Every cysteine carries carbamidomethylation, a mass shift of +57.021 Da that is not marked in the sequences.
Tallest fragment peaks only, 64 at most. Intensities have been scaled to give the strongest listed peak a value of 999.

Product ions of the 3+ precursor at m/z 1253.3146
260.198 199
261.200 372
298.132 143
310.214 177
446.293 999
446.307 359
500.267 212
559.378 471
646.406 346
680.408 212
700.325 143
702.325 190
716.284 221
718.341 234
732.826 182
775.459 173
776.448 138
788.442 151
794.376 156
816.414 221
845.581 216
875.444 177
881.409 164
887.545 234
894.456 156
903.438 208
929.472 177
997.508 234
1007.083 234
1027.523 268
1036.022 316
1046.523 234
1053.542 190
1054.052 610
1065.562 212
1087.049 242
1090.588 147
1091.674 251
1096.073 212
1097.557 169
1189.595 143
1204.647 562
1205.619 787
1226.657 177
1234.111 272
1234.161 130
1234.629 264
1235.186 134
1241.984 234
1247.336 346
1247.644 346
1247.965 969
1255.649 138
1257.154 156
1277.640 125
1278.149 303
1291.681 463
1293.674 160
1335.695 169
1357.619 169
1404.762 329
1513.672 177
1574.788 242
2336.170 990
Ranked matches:
1) GVGSTAGSTPLYVVDGILTSDISYLSNSDIESISVLK (confidence 90%)
PTMs: none
Chemical formula: C165H269N39O60
Calculated mass: 3756.9197 Da
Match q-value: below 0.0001
Protein match: TonB-linked outer membrane protein, SusC/RagA family (SAMN05444388_10926, A0A1M5RVJ0)
Taxon: Flavobacterium johnsoniae
Order not shown by the fragments: G1-T9, P10-I17, T19-Y24, S28-I30, S34-V35, L36-K37
Explained peaks:
260.198 199 y2
261.200 372 none
298.132 143 none
310.214 177 none
446.293 999 y4
446.307 359 none
500.267 212 none
559.378 471 y5
646.406 346 y6
680.408 212 none
700.325 143 b9-18
702.325 190 none
716.284 221 none
718.341 234 b9
732.826 182 none
775.459 173 y7
776.448 138 none
788.442 151 none
794.376 156 none
816.414 221 none
845.581 216 none
875.444 177 none
881.409 164 none
887.545 234 none
894.456 156 none
903.438 208 none
929.472 177 none
997.508 234 none
1007.083 234 none
1027.523 268 y19-17^2
1036.022 316 y19^2
1046.523 234 none
1053.542 190 none
1054.052 610 none
1065.562 212 none
1087.049 242 none
1090.588 147 y10
1091.674 251 none
1096.073 212 none
1097.557 169 none
1189.595 143 none
1204.647 562 y11
1205.619 787 none
1226.657 177 none
1234.111 272 none
1234.161 130 none
1234.629 264 none
1235.186 134 none
1241.984 234 none
1247.336 346 none
1247.644 346 precursor-17^3
1247.965 969 none
1255.649 138 none
1257.154 156 none
1277.640 125 none
1278.149 303 none
1291.681 463 y12
1293.674 160 none
1335.695 169 none
1357.619 169 none
1404.762 329 y13
1513.672 177 none
1574.788 242 b17
2336.170 990 b24-18

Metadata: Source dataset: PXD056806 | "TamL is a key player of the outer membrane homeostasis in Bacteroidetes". The origin of the sample is Flavobacterium johnsoniae. Recorded for this sample: medium: CYE medium. The protein sample was treated with trypsin for digestion. Data were collected on timsTOF Pro.